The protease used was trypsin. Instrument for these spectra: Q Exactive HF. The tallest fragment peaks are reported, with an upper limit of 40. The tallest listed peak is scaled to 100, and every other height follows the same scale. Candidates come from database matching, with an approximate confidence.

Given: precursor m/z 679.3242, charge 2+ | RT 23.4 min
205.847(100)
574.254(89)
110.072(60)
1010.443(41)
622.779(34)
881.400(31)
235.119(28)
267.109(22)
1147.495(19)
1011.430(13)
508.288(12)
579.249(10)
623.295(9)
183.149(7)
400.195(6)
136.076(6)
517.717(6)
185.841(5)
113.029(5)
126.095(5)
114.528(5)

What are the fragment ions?
y4+: 508.29
y7+ +EED: 881.40
y8+ +E: 1010.44
y9+ +H: 1147.50
y9++: 574.25
y10++ +P: 622.78
a2+: 183.15
int PH: 235.12
int HE: 267.11
imm H: 110.07
imm Y: 136.08

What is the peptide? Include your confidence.
LPHEEEDRGYL [0.99]